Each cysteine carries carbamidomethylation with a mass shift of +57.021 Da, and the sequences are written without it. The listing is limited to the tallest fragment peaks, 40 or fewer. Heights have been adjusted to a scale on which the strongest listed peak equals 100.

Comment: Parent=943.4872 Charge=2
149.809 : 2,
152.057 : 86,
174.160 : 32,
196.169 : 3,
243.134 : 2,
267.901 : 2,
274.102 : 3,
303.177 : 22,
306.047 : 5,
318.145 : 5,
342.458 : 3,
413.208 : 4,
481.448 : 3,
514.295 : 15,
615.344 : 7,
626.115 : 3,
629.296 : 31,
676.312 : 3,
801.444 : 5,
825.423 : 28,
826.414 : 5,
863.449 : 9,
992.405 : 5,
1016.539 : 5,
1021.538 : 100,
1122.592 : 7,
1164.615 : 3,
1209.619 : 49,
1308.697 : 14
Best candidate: ELSTFVSTPVPVPNDQR
Match probability: 99%
Modifications: none
Molecular formula: C83H132N22O28
Calculated monoisotopic mass: 1884.9581 Da
Mass error: +0.9 ppm
Source protein: Putative RNA exonuclease pqe-1 (pqe-1, Q10124)
Protein positions: 1458-1474
Protein's organism: Caenorhabditis elegans
Order not shown by the fragments: E1-L2, S3-F5, P9-V10, P11-V12, P13-D15, Q16-R17
Identified fragments: b2 (243.13); y2 (303.18); b4-H2O (413.21); y5 (629.30); y7 (825.42); y9 (1021.54); y10 (1122.59); y11 (1209.62); y12 (1308.70)

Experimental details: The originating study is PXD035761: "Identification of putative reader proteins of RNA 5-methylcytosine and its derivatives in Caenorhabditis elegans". Sample origin: Caenorhabditis elegans. Experimental condition: material: whole worm lysate, RNA bait pulldown; time: gravid adult; medium: NGM plates with E. coli HB101. enzyme=trypsin. Data were collected on Q Exactive. These are deconvoluted peaks, so an ion of higher charge, the precursor included, can appear at its 1+ m/z.